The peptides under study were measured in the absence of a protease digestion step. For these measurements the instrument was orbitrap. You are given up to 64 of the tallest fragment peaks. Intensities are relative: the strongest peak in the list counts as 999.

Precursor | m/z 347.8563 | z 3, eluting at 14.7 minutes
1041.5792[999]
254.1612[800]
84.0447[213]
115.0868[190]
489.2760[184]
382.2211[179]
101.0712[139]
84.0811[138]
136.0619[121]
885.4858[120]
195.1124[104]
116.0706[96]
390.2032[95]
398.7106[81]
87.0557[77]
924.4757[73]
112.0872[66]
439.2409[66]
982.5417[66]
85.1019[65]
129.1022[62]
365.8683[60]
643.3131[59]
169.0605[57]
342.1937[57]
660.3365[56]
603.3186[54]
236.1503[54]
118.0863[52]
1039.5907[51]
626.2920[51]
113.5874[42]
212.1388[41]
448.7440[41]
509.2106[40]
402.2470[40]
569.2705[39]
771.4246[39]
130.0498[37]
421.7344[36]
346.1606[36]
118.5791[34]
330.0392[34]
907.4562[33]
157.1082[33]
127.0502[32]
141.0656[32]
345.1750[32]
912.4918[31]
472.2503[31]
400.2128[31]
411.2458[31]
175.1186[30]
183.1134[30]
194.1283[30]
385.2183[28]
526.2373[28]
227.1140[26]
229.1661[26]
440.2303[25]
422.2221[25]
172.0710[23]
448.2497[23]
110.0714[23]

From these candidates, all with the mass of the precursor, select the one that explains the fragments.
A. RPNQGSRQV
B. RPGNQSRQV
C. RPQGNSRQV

(C)
For the b and y ions, the match counts are 6 for A, 6 for B and 10 for C.

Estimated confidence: very high, 99%
Peak annotations:
- 84.0447: Imm-Q-NH3
- 87.0557: Imm-N
- 101.0712: Imm-Q
- 112.0872: Imm-R-NH3
- 118.0863: y1
- 118.5791: b2-H2O++
- 236.1503: b2-H2O
- 254.1612: b2
- 382.2211: b3
- 385.2183: y3-NH3
- 390.2032: b7-NH3++
- 398.7106: b7++
- 402.2470: y3
- 411.2458: a4
- 422.2221: b4-NH3
- 439.2409: b4
- 472.2503: y4-NH3
- 489.2760: y4
- 603.3186: y5
- 643.3131: y6-NH3
- 660.3365: y6
- 907.4562: b8-NH3
- 924.4757: b8